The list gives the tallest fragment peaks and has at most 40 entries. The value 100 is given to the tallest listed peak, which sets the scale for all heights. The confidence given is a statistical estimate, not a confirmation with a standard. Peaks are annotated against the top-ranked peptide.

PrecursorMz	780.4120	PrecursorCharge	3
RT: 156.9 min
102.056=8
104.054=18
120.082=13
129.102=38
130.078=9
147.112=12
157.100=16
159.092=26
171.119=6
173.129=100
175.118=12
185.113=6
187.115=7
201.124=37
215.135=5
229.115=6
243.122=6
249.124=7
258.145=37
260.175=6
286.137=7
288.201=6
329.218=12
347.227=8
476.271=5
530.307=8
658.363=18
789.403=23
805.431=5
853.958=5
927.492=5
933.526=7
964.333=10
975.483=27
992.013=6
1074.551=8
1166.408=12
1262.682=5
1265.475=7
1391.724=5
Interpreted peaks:
147.112  y1 +K
347.227  y3 +SL
476.271  y4 +E
805.431  y7 +ETV
933.526  y8 +K
1262.682  y11 +ESI
1391.724  y12 +E
853.958  y15++ +TTL
927.492  y16++ +F
992.013  y17++ +E
201.124  b2 +SL
258.145  b3 +G
129.102  y1-H2O
329.218  y3-H2O
173.129  a2
249.124  int FT
286.137  int GVE
102.056  imm E
120.082  imm F
Candidate: SLGVEFTTLEESIKETVESLK - very strong, 99%
Molecular formula: C103H171N23O38
Calculated monoisotopic mass: 2338.2155 Da
Intensity explained: 57%
Backbone bonds with an ion: 12 of 20
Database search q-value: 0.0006
Observed mass: 2338.214 Da
Residues whose order the peaks leave open: S1-L2, T7-L9, E11-I13, E15-V17, S19-L20

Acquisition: The sample derives from Solanum tuberosum. Experimental condition: material: tuber tissue. Digestion enzyme: trypsin. The mass spectrometer was Q Exactive.